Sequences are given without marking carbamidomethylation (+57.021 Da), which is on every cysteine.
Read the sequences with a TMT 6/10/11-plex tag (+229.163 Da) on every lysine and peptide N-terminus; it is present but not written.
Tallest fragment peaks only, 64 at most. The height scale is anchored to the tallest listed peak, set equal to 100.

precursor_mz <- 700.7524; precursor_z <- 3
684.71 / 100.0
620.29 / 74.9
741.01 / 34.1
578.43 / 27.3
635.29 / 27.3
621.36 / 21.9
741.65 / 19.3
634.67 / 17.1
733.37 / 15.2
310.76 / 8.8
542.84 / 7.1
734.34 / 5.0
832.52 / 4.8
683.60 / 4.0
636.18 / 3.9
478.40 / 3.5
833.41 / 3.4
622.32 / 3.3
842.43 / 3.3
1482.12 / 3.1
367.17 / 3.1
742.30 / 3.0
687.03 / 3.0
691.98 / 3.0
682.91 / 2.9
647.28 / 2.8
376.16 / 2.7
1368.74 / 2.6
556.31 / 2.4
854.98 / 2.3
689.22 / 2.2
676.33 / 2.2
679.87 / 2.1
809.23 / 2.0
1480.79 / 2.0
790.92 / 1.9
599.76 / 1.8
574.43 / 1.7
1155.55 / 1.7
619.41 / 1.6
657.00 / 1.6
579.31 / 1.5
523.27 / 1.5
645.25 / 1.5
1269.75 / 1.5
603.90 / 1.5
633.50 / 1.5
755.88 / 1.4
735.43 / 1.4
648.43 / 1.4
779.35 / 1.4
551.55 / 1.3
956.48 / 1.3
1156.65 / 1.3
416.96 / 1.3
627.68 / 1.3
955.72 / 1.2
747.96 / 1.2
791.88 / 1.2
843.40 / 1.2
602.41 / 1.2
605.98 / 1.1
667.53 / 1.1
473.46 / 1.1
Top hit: QIEELIEAIVLPM[+15.9949]K
P(correct): 99%
Mods: oxidation on M13
Elemental formula: C90[13C]8H168N18[15N]2O27S
Calculated mass: 2099.2318 Da
Precursor mass error: +1.7 ppm
Share of listed intensity explained: 72%
Cleavages seen: 7 of 13
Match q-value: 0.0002
Order taken from the database: Q1-L5, I6-E7, P12-M13
Peaks accounted for: y3^2+ (310.76) | y4^2+ (367.17) | y1 (376.16) | b7^2+ (542.84) | b8^2+ (578.43) | y3 (620.29) | y3 isotope (621.36) | b9^2+ (635.29) | b10^2+ (684.71) | y4 (733.37) | y4 isotope (734.34) | b11^2+ (741.01) | y5 (832.52) | b5 (842.43) | b5 isotope (843.40)

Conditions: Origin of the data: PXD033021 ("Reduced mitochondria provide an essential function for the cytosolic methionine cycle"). Sample source (organism): Paratrimastix pyriformis. Conditions of this sample: material: cells; tmt channels: differential centrifugation subcellular fractions (LOPIT). The digestion used trypsin. MS2 spectra: CID, acquired on Orbitrap Fusion. Expect fragment mass errors of up to 0.5 m/z.